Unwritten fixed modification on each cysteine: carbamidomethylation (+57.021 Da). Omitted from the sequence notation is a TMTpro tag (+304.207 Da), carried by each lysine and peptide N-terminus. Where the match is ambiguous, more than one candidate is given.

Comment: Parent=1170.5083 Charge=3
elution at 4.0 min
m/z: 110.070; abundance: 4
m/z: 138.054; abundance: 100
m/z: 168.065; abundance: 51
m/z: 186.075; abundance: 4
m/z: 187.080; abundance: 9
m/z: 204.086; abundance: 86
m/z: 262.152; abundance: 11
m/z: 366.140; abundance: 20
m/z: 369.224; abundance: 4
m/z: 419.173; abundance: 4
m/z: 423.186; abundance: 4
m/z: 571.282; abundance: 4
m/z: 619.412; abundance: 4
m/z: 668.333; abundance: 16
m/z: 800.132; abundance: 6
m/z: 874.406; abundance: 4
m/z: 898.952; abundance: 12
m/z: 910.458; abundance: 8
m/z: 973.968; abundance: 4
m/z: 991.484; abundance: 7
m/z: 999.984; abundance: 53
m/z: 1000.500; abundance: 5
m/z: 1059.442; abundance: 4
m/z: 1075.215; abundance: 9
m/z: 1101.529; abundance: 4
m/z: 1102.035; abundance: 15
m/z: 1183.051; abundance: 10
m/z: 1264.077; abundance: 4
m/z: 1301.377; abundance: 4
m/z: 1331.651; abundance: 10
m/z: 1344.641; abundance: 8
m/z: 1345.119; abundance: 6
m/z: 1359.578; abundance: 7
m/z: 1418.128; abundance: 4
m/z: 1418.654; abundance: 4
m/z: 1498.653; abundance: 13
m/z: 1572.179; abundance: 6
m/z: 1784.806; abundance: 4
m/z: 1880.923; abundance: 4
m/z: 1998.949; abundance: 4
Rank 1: not identified
Observed mass: 3508.503 Da

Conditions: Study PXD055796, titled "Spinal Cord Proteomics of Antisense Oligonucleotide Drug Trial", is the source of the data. Sample source (organism): Homo sapiens. Sample details: run type: fraction series; material: spinal cord tissue; extract: high-pH reversed-phase peptide fraction; fraction: 55. Digested with trypsin. Which instrument and fragmentation? Orbitrap Astral and HCD.